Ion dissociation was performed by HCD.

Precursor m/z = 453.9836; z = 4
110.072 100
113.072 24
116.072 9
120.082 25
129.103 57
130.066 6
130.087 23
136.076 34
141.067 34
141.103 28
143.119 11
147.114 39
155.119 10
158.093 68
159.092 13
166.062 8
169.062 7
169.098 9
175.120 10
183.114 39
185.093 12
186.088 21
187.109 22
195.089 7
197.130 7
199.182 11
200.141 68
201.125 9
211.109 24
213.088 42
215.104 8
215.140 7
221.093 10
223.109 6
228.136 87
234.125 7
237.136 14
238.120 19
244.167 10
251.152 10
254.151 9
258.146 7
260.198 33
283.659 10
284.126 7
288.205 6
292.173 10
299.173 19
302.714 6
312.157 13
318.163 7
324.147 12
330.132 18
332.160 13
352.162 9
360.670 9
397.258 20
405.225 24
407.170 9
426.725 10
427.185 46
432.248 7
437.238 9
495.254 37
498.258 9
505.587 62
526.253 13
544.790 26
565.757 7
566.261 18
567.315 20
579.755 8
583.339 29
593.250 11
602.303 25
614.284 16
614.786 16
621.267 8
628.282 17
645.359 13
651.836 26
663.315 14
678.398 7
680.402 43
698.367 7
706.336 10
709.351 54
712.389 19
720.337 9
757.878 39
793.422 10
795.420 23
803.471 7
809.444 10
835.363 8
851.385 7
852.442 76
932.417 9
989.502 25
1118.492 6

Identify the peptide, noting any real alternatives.
1. INAPDVDVHGPDWHLK - near certain, 99%

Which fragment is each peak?
110.072 (imm H), 228.136 (b2), 852.442 (y7), 158.093 (int(NA-CO)), 200.141 (a2), 505.587 (y13+++), 129.103 (y1-H2O), 709.351 (y12++), 427.185 (int(PDVD)), 213.088 (int(PD)), 147.114 (y1), 757.878 (y13++), 495.254 (y8++), 260.198 (y2), 583.339 (y4), 141.103 (int(AP-CO)), 651.836 (y11++), 544.790 (y9++), 989.502 (y8), 602.303 (y10++), 211.109 (b2-NH3), 130.087 (y1-NH3), 795.420 (y6), 187.109 (int(DV-CO)), 186.088 (int(NA)), 397.258 (y3), 299.173 (b3), 330.132 (int(DVD)), 237.136 (int(VH)), 663.315 (int(PDVDVH)), 159.092 (imm W), 526.253 (int(PDVDV)), 312.157 (int(PDV)), 185.093 (int(PD-CO)), 324.147 (int(WH)), 292.173 (y4++), 426.725 (y7++), 283.659 (y4-NH3++), 251.152 (int(HL)), 352.162 (int(DVH)), 407.170 (int(HGPD)), 169.098 (int(AP)), 215.104 (int(DV)), 195.089 (int(HG)), 284.126 (int(APD)), 698.367 (y5)

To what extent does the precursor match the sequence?
The calculated m/z comes out at 453.9811, for an error of +5.4 ppm.

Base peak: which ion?
Peak at m/z 110.072, assigned imm H: the immonium ion of histidine.